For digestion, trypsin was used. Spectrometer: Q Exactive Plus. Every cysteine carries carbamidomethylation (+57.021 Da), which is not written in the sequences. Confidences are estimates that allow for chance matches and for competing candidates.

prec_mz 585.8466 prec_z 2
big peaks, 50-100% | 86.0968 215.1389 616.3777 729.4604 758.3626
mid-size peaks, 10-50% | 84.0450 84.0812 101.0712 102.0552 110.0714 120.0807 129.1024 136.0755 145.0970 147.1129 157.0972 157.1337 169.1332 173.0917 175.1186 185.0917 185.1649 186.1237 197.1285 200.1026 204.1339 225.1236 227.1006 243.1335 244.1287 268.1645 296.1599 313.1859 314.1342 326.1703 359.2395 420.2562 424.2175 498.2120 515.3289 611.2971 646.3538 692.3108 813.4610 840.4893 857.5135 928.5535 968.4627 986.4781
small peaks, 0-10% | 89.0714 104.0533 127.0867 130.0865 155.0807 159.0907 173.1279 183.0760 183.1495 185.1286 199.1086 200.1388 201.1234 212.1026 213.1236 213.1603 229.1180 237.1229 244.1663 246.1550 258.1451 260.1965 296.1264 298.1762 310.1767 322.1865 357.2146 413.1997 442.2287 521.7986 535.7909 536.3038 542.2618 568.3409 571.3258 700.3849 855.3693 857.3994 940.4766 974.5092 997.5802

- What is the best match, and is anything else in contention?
  1. ELAQLTGVIAR (confident)

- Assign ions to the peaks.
  84.0450 imm(E-H2O); 86.0968 imm(L/I); 101.0712 imm(Q); 102.0552 a1; 129.1024 internal-GV-CO; 157.0972 internal-GV; 157.1337 internal-LA-CO; 175.1186 y1; 185.1286 internal-LA; 185.1649 internal-VI-CO; 200.1026 internal-AQ; 213.1603 internal-VI; 215.1389 a2; 225.1236 b2-H2O; 243.1335 b2; 246.1550 y2; 258.1451 internal-TGV; 296.1599 b3-H2O; 313.1859 internal-LAQ; 359.2395 y3; 420.2562 y8-H2O++; 424.2175 b4-H2O; 442.2287 b4; 515.3289 y5; 616.3777 y6; 729.4604 y7; 840.4893 y8-NH3; 857.5135 y8; 928.5535 y9

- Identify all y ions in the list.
  y1, y2, y3, y5, y6, y7, y8 and y9.

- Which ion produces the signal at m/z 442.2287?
  m/z 442.2287 represents b4, namely the first 4 residues (ELAQ), charge 1+.

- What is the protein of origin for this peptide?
  Nuclear pore complex protein Nup205 (NEZAVI_LOCUS5634, A0A9P0EHB6), residues 1543 to 1553.